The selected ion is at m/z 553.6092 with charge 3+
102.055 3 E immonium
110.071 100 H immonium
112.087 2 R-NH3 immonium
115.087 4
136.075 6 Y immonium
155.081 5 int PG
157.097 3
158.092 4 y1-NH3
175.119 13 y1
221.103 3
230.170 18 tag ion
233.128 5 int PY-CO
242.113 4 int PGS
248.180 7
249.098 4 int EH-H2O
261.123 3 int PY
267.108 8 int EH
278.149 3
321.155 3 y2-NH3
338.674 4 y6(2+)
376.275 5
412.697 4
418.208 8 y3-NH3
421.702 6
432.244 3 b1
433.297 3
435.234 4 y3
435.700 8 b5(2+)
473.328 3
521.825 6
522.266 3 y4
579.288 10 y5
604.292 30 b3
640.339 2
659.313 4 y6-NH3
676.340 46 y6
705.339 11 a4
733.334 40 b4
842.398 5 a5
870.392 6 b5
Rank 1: [TMT6plex]-W[Oxidation]GDEHIPGSPYR, 90%
Precursor error: +0.4 ppm
Bonds covered: 9 of 11
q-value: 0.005
Source protein: Filamin-A (Flna, Q8BTM8)
Protein's organism: Mus musculus

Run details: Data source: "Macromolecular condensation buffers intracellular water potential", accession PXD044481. The sample was obtained from Mus musculus. Sample details: material: primary lung fibroblasts; tmt channels: control, hypoosmotic, hyperosmotic, low temperature, high temperature (duplicates) mixed in one run. Digestion: trypsin. The instrument was Q Exactive, and the fragmentation method was HCD.